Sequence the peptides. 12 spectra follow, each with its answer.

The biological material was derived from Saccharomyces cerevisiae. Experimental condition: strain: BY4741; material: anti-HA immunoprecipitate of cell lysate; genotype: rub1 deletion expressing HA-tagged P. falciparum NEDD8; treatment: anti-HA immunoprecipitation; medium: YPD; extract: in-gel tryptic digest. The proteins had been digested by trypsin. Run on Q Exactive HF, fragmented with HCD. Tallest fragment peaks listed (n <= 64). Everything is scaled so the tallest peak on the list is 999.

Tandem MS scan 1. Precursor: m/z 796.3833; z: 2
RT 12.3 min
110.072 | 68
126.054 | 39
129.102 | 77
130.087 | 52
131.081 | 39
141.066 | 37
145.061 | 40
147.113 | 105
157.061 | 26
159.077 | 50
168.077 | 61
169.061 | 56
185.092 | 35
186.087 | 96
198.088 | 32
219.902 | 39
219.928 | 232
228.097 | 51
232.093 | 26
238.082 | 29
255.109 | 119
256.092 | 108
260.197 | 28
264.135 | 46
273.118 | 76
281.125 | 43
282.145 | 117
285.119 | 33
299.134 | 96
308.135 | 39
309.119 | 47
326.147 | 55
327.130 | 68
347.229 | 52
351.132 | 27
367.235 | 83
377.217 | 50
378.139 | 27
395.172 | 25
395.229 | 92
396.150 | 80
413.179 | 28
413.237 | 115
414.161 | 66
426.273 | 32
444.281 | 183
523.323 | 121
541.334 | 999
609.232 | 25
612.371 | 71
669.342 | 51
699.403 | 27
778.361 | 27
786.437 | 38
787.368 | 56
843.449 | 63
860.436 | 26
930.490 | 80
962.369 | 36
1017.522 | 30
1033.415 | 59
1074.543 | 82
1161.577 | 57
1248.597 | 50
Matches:
1. QGSASSGSSGSSAPPSIK (0.99)
Modified residues: none
Chemical formula: C63H106N20O28
Bond coverage: 16 of 17
Neutral mass: 1590.752 Da
Peak identities: y5 541.334; y4 444.281; y5-H2O 523.323; b3-H2O 255.109; internal PPS 282.145; b3-NH3 256.092; y1 147.113; b2 186.087; internal PPSI 395.229; y12 1074.543; y10 930.490; y1-H2O 129.102; b3 273.118; y6 612.371; b4-NH3 327.130; b5-NH3 414.161; y9 843.449; b2-H2O 168.077; b13-H2O 1033.415; y13 1161.577; parent-H2O^2 787.368; b2-NH3 169.061; b4-H2O 326.147; y1-NH3 130.087; y3 347.229; y14 1248.597; internal SA 159.077; internal PPS-H2O 264.135; internal GS 145.061; internal SA-CO 131.081; y8 786.437; internal SA-H2O 141.066; internal PS 185.092; y4-H2O 426.273; y11 1017.522; b5-H2O 413.179; y2 260.197; y7 699.403; internal SSG 232.093

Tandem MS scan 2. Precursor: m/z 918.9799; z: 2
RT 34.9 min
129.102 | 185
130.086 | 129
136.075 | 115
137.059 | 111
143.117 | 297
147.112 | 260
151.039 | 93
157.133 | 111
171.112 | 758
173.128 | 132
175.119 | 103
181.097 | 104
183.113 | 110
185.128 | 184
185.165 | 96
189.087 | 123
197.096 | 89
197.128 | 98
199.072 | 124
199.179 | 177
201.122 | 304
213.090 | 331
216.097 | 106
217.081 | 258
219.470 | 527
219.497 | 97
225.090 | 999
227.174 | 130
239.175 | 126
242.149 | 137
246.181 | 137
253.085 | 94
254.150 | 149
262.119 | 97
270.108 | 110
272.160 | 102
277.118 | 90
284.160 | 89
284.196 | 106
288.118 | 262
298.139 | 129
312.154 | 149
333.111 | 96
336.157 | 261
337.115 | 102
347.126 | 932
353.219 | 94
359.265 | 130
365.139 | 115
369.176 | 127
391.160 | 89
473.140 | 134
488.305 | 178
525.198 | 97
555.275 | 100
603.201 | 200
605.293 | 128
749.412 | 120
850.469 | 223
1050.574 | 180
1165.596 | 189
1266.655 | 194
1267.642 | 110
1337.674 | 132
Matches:
1. VALSEATDSLTNFELVK (0.99)
Modified residues: none
Chemical formula: C81H133N19O29
Bond coverage: 12 of 16
Neutral mass: 1835.945 Da
Peak identities: b2 171.112; a2 143.117; internal SEA 288.118; y1 147.112; y7 850.469; y11 1266.655; y10 1165.596; y1-H2O 129.102; y9 1050.574; y4 488.305; internal ALS-H2O 254.150; y2 246.181; y12 1337.674; y3 359.265; y1-NH3 130.086; y6 749.412; internal SEA-H2O 270.108; b3 284.196; internal ALS 272.160; b4-H2O 353.219; internal NFE 391.160

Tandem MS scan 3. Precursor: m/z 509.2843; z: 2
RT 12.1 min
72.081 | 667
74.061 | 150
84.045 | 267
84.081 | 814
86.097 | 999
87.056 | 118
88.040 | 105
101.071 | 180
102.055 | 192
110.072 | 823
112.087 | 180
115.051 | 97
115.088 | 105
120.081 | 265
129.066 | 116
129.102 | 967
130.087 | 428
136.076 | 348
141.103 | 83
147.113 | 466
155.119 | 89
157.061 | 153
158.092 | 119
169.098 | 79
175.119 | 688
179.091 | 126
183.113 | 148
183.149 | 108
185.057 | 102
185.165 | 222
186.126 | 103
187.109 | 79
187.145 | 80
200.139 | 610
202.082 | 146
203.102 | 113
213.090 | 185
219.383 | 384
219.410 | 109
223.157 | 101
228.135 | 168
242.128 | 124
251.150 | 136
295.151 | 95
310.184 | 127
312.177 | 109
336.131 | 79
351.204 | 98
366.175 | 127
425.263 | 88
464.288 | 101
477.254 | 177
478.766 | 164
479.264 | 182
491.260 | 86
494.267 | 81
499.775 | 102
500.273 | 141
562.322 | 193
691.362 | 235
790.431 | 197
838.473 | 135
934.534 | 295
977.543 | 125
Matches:
1. NLVEHIHR (0.99)
Modified residues: none
Chemical formula: C44H72N16O12
Bond coverage: 6 of 7
Neutral mass: 1016.554 Da
Peak identities: Imm-L/I 86.097; Imm-H 110.072; y1 175.119; Imm-V 72.081; a2 200.139; Imm-E-H2O 84.045; y5 691.362; y6 790.431; y4 562.322; Imm-E 102.055; internal LVEH 479.264; Imm-R-NH3 112.087; b2 228.135; parent-H2O^2 500.273; internal VEH 366.175; y1-NH3 158.092; a1 87.056; y2 312.177; y2-NH3 295.151; y3 425.263

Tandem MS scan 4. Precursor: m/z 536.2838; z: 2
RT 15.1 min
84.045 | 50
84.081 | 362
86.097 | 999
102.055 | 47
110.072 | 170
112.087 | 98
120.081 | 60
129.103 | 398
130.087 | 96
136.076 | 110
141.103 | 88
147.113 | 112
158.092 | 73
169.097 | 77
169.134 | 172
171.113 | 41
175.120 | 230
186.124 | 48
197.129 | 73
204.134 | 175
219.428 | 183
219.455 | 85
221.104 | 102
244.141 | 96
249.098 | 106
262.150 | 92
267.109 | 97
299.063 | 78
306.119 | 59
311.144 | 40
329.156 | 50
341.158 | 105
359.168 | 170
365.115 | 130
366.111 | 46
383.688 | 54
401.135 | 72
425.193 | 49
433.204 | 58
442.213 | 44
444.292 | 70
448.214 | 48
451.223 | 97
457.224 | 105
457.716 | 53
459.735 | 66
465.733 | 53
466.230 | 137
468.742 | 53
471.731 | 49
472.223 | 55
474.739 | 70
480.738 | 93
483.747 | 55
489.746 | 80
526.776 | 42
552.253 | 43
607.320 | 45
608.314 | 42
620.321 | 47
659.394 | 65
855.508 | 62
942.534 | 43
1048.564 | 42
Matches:
1. EHGFVNAIGK (0.90)
Modified residues: none
Chemical formula: C48H74N14O14
Bond coverage: 4 of 9
Neutral mass: 1070.553 Da
Peak identities: Imm-L/I 86.097; y1-H2O 129.103; Imm-K-NH3 84.081; y2 204.134; Imm-H 110.072; y1 147.113; b2-H2O 249.098; b2 267.109; y1-NH3 130.087; Imm-F 120.081; b3-H2O 306.119; Imm-E-H2O 84.045; y2-H2O 186.124; a1 102.055; b5-H2O 552.253; y9 942.534

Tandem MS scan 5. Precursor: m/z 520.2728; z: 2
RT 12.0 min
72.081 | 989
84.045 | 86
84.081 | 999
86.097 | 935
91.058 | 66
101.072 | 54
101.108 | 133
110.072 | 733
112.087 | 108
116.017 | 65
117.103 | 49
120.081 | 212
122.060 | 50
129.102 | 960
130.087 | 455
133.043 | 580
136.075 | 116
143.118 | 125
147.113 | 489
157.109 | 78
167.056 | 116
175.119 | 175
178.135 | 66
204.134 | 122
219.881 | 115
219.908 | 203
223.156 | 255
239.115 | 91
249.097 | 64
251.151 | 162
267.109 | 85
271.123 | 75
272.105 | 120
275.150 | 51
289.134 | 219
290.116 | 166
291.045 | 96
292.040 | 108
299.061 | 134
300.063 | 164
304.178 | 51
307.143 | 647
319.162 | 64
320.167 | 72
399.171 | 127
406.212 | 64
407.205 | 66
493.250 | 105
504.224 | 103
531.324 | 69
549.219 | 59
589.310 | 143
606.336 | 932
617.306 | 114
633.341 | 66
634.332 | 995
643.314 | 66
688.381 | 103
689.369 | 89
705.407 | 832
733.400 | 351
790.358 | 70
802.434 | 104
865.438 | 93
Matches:
1. RYSNLVC(+57.02)K (0.99)
Modified residues: carbamidomethylation on C7
Chemical formula: C44H74N14O13S
Bond coverage: 4 of 7
Neutral mass: 1038.531 Da
Peak identities: Imm-K-NH3 84.081; b5 634.332; Imm-V 72.081; y1-H2O 129.102; Imm-L/I 86.097; a5 606.336; a6 705.407; y2 307.143; Imm-C(cam) 133.043; y1 147.113; y1-NH3 130.087; b6 733.400; y2-H2O 289.134; y2-NH3 290.116; Imm-K 101.108; Imm-Y 136.075; b5-NH3 617.306; Imm-R-NH3 112.087; b4-NH3 504.224; y5 633.341; b3 407.205; y3 406.212

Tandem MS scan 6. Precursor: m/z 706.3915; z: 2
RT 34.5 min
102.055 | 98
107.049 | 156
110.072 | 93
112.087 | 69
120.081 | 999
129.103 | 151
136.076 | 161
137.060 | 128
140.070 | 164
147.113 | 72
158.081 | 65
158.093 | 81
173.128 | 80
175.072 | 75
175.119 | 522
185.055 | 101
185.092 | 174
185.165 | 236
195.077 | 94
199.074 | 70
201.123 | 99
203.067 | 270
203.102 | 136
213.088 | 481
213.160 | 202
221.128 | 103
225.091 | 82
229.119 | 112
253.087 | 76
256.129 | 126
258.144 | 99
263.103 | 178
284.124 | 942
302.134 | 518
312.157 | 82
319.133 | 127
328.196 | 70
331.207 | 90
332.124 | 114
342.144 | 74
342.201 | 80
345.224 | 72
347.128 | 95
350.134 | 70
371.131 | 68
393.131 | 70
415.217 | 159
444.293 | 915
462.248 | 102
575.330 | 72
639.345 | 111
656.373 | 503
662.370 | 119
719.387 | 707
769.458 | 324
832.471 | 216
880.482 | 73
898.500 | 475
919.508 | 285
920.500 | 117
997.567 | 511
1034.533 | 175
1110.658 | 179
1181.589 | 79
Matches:
1. DSVIVEIPDVGLR (0.99)
Modified residues: none
Chemical formula: C62H106N16O21
Bond coverage: 9 of 12
Neutral mass: 1410.768 Da
Peak identities: b3-H2O 284.124; y4 444.293; y1 175.119; b3 302.134; y9 997.567; y6 656.373; internal PD 213.088; y8 898.500; y7 769.458; b2 203.067; internal VI-CO 185.165; internal VI 213.160; y10 1110.658; internal PD-CO 185.092; b4 415.217; internal VE 229.119; y6-NH3 639.345; b2-H2O 185.055; internal VE-CO 201.123; Imm-E 102.055; internal PDV 312.157; y1-NH3 158.093; internal IVE 342.201; a2 175.072; y8-H2O 880.482; y3 345.224; y3-NH3 328.196; Imm-R-NH3 112.087

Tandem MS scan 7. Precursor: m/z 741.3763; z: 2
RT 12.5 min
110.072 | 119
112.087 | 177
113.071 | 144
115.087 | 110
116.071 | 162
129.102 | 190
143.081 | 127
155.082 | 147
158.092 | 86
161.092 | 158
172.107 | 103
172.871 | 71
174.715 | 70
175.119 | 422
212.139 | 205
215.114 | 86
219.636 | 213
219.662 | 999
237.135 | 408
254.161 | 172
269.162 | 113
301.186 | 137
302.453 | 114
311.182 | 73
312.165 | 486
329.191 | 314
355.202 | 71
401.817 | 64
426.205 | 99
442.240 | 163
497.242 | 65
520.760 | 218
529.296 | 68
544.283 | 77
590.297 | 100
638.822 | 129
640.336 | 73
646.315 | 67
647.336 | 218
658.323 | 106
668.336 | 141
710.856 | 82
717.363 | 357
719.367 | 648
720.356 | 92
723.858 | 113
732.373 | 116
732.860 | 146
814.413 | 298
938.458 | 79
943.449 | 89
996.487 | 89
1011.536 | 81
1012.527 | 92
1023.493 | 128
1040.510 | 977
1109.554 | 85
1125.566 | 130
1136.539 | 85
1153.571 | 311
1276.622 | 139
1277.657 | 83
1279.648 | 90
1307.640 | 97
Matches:
1. STPRPEGVNTNPGR (0.99)
Modified residues: none
Chemical formula: C60H100N22O22
Bond coverage: 8 of 13
Neutral mass: 1480.738 Da
Peak identities: y10 1040.510; y3-NH3 312.165; y1 175.119; y3 329.191; b11 1153.571; y8 814.413; y10^2 520.760; y12^2 647.336; Imm-R-NH3 112.087; internal PR 254.161; b4 442.240; a2 161.092; internal PG 155.082; parent-NH3^2 732.860; b6 668.336; y12-NH3 1276.622; a11 1125.566; y12-NH3^2 638.822; y10-NH3 1023.493; parent-H2O^2 732.373; y6 658.323; y11-NH3^2 590.297; y4-NH3 426.205; b13 1307.640; y9 943.449; y1-NH3 158.092; y2-NH3 215.114; b11-NH3 1136.539; b9 938.458; y5 544.283; a6 640.336; y3-H2O 311.182

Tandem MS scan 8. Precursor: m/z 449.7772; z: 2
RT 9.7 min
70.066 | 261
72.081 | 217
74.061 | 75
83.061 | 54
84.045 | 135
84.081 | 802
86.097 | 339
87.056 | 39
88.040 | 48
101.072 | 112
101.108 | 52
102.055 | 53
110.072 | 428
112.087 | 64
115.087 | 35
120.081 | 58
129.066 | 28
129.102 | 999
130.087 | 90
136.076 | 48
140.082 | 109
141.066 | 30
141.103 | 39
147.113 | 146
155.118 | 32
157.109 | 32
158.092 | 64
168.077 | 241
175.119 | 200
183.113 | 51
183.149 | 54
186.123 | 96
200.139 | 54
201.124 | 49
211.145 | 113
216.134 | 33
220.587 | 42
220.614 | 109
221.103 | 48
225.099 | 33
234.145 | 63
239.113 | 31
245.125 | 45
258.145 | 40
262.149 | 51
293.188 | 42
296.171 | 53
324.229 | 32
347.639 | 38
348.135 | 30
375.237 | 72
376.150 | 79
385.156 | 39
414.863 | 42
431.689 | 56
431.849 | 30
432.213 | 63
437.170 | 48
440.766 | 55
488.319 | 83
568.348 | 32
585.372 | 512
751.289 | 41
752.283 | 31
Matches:
1. QGKPLLSR (0.95)
Modified residues: none
Chemical formula: C39H71N13O11
Bond coverage: 5 of 7
Neutral mass: 897.540 Da
Peak identities: Imm-K-NH3 84.081; y5 585.372; Imm-L/I 86.097; Imm-P 70.066; b2-H2O 168.077; y1 175.119; Imm-Q-NH3 84.045; a1 101.072; y4 488.319; y3 375.237; a2 158.092; Imm-R-NH3 112.087; parent-H2O^2 440.766; b3-H2O 296.171; Imm-K 101.108; y2 262.149; y2-NH3 245.125; y5^2 293.188; y5-NH3 568.348; internal PLL 324.229; y1-H2O 157.109

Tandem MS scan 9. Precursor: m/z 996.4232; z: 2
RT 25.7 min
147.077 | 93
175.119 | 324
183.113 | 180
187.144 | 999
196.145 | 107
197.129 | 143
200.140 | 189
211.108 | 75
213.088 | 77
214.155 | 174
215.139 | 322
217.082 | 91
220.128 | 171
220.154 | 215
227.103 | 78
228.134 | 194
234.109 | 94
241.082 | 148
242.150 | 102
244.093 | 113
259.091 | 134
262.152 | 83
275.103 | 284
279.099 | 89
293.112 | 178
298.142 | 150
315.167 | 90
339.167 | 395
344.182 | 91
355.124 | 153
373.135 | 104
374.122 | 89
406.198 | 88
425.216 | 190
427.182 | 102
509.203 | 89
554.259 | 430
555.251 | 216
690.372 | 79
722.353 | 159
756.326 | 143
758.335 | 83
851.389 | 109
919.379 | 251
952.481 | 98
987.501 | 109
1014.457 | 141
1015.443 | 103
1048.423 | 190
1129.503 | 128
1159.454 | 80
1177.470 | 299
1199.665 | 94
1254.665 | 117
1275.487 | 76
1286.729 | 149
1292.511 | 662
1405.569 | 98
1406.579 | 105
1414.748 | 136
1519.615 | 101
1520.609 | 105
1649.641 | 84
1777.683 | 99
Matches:
1. TIEENIDEEYSDEYSR (0.99)
Modified residues: none
Chemical formula: C83H122N20O37
Bond coverage: 13 of 15
Neutral mass: 1990.832 Da
Peak identities: a2 187.144; y10 1292.511; y4 554.259; y1 175.119; b2 215.139; y9 1177.470; internal EY-H2O 275.103; y7 919.379; internal NI 228.134; y3 425.216; y8 1048.423; internal NI-CO 200.140; internal EY 293.112; internal EEN-H2O 355.124; internal EE-H2O 241.082; y6 756.326; b2-H2O 197.129; internal EE 259.091; internal EN 244.093; y11 iso1 1406.579; y12 iso1 1520.609; internal EEN 373.135; y12 1519.615; y14 1777.683; y11 1405.569; b3 344.182; internal DEE 374.122; y2 262.152; y9-H2O 1159.454

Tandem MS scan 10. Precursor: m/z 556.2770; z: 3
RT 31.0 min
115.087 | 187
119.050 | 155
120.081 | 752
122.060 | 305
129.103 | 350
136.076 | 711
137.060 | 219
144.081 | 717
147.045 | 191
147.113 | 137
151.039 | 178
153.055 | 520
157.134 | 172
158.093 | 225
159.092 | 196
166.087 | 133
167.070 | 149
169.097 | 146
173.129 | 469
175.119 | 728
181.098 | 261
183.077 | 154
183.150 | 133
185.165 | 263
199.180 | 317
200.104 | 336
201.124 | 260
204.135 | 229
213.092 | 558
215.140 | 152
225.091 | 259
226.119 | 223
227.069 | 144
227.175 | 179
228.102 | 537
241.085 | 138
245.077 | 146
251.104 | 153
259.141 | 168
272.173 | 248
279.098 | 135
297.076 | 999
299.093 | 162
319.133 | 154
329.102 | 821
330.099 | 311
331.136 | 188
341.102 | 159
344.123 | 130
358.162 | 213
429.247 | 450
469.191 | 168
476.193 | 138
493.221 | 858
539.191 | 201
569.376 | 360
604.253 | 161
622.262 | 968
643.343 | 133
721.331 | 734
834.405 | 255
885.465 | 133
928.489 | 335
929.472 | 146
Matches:
1. AQLEDYLLVEGC(+57.02)TR (0.90)
Modified residues: carbamidomethylation on C12
Chemical formula: C71H115N19O25S
Bond coverage: 5 of 13
Neutral mass: 1665.809 Da
Peak identities: y5 622.262; y4 493.221; y6 721.331; y1 175.119; Imm-Y 136.076; b2 200.104; y1-NH3 158.093; internal LED 358.162; y2-NH3 259.141; y5-H2O 604.253; b2-NH3 183.077; y4-NH3 476.193

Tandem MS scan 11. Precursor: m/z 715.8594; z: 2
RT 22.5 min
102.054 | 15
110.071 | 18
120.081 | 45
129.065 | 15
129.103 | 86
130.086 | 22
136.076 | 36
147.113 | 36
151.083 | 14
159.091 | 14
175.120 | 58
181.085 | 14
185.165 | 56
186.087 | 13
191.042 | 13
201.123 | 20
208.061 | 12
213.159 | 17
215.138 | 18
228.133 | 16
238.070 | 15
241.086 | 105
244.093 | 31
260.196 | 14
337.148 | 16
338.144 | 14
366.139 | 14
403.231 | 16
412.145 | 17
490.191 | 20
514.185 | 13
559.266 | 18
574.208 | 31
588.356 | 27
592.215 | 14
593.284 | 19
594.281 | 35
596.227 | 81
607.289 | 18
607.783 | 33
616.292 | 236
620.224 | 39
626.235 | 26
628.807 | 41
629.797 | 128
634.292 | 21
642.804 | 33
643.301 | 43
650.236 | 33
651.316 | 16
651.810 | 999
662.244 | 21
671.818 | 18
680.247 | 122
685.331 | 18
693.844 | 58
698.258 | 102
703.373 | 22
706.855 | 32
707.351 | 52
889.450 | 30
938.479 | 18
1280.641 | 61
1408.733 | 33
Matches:
1. AGDANIWDLKGDR (0.90)
Modified residues: none
Chemical formula: C61H95N19O21
Bond coverage: 6 of 12
Neutral mass: 1429.704 Da
Peak identities: y1 175.120; parent-NH3^2 707.351; y11-NH3^2 643.301; b12^2 628.807; parent-H2O^2 706.855; b3 244.093; y7 889.450; y5 588.356; y6 703.373; y12-NH3^2 671.818; b5-NH3 412.145; b2 129.065; Imm-W 159.091

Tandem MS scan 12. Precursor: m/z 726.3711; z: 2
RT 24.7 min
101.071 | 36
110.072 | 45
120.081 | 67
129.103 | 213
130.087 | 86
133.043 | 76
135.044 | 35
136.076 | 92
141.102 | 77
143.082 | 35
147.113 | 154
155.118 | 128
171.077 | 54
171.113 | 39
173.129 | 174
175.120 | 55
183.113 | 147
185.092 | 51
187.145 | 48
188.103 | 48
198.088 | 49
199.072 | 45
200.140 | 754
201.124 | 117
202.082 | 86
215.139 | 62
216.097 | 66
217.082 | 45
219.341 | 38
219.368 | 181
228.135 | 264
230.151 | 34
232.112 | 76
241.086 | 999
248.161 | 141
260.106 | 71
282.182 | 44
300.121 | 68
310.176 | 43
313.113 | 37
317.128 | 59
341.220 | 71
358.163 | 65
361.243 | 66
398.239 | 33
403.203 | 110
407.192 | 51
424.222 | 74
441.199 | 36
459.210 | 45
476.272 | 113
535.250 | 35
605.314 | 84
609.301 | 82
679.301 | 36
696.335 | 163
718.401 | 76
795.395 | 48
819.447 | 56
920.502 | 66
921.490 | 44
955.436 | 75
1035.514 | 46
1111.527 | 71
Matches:
1. NILGVC(+57.02)VSGQNYK (0.99)
Modified residues: carbamidomethylation on C6
Chemical formula: C62H102N18O20S
Bond coverage: 10 of 12
Neutral mass: 1450.728 Da
Peak identities: a2 200.140; b2 228.135; y1-H2O 129.103; y6 696.335; y1 147.113; Imm-Y 136.076; y1-NH3 130.087; y5 609.301; Imm-C(cam) 133.043; y8 955.436; y3 424.222; b3 341.220; y10 1111.527; internal GVC(+57.02) 317.128; y3-NH3 407.192; y7 795.395; y2 310.176; Imm-Q 101.071; y6-NH3 679.301; y4-NH3 535.250; b4 398.239